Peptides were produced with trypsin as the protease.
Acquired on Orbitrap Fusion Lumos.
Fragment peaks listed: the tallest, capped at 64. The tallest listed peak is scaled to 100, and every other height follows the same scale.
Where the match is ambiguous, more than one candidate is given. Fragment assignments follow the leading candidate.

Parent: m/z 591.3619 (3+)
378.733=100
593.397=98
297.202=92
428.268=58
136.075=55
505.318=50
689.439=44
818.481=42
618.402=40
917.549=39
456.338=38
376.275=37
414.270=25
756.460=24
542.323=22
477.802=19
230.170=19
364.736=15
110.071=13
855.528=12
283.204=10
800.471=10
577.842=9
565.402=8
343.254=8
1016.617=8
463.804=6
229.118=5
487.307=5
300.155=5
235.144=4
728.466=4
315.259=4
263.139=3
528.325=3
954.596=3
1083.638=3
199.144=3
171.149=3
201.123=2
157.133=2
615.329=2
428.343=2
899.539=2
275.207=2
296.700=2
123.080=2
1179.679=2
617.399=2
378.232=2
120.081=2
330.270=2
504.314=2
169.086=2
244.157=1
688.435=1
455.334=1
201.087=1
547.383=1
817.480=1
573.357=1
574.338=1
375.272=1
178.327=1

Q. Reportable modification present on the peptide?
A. Yes, this peptide has a TMT 6/10/11-plex tag on the N-terminus and a TMT 6/10/11-plex tag on K11.

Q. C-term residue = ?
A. Lysine, i.e. K.

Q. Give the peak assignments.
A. {"110.07": "H immonium", "136.08": "Y immonium", "171.15": "VV-CO internal", "199.14": "VV internal", "201.09": "EA internal", "201.12": "VE-CO internal", "229.12": "VE internal", "230.17": "intact tag", "235.14": "YV-CO internal", "244.16": "y2-H2O 2+", "263.14": "YV internal", "297.20": "b3 2+", "300.16": "VEA internal", "315.26": "a1", "343.25": "b1", "376.28": "y1", "378.73": "b4 2+", "428.27": "b5 2+", "428.34": "a2", "456.34": "b2", "477.80": "b6 2+", "487.31": "y2-H2O", "505.32": "y2", "542.32": "b7 2+", "565.40": "a3", "577.84": "b8 2+", "593.40": "b3", "618.40": "y3", "689.44": "y4", "728.47": "a4", "756.46": "b4", "800.47": "y5-H2O", "818.48": "y5", "855.53": "b5", "899.54": "y6-H2O", "917.55": "y6", "954.60": "b6", "1016.62": "y7", "1083.64": "b7", "1179.68": "y8"}

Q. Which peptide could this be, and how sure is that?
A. (tmt)-IIHYVVEALEK(tmt)
Confidence: very high

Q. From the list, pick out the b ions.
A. b1, b2, b3, b4, b5, b6, b7 and b8.

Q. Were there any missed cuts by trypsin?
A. Missed sites: 0.

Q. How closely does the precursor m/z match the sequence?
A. From the calculated m/z, 591.3623, an error of -0.6 ppm follows.

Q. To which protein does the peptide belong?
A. Titin (Ttn, A2ASS6), residues 28195 to 28205.